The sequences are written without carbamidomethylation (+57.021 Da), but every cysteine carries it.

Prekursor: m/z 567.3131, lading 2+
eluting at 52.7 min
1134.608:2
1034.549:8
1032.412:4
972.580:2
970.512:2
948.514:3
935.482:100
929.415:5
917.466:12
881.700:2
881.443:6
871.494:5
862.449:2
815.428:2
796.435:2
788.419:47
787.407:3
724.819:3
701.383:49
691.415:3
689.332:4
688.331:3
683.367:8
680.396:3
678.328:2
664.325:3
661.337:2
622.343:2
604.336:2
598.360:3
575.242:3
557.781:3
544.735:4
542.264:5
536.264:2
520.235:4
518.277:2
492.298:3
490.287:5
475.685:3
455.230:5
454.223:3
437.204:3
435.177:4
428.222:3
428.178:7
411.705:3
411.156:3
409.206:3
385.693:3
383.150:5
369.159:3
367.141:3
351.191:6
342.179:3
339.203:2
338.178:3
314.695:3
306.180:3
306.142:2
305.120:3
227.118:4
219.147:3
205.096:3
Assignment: VVFSPNELTK (0.99)
Modifications: none | Elemental formula: C52H84N12O16 | Precursor error: -1.0 ppm | Share of listed intensity explained: 59% | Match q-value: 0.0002 | Precursor neutral mass: 1132.612 Da | Residues whose order the peaks leave open: E7-K10
Peak labels:
1134.608:2 = ?
1034.549:8 = y9
1032.412:4 = ?
972.580:2 = ?
970.512:2 = ?
948.514:3 = ?
935.482:100 = y8
929.415:5 = ?
917.466:12 = y8-H2O
881.700:2 = ?
881.443:6 = ?
871.494:5 = ?
862.449:2 = ?
815.428:2 = ?
796.435:2 = ?
788.419:47 = y7
787.407:3 = ?
724.819:3 = ?
701.383:49 = y6
691.415:3 = ?
689.332:4 = ?
688.331:3 = ?
683.367:8 = y6-H2O
680.396:3 = ?
678.328:2 = ?
664.325:3 = ?
661.337:2 = ?
622.343:2 = ?
604.336:2 = y5
598.360:3 = ?
575.242:3 = ?
557.781:3 = ?
544.735:4 = ?
542.264:5 = ?
536.264:2 = ?
520.235:4 = ?
518.277:2 = ?
492.298:3 = ?
490.287:5 = y4
475.685:3 = ?
455.230:5 = ?
454.223:3 = ?
437.204:3 = ?
435.177:4 = ?
428.222:3 = ?
428.178:7 = int. SPNE
411.705:3 = ?
411.156:3 = ?
409.206:3 = ?
385.693:3 = ?
383.150:5 = ?
369.159:3 = ?
367.141:3 = ?
351.191:6 = y6++
342.179:3 = ?
339.203:2 = ?
338.178:3 = ?
314.695:3 = ?
306.180:3 = ?
306.142:2 = ?
305.120:3 = ?
227.118:4 = ?
219.147:3 = ?
205.096:3 = ?

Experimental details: The sample originates from Flavobacterium johnsoniae. The study asks what the TamA-like lipoprotein TamL does in the Bacteroidota Flavobacterium johnsoniae, using an IPTG-controlled TamL depletion strain. Cells were grown with IPTG (TamL expressed) or without it (TamL depleted), and outer membrane fractions and outer membrane vesicles were compared by label-free proteomics, with lipidomics and pull-downs as further analyses. Experimental condition: medium: CYE medium. The protease here was trypsin. The experiment used timsTOF Pro as its mass spectrometer.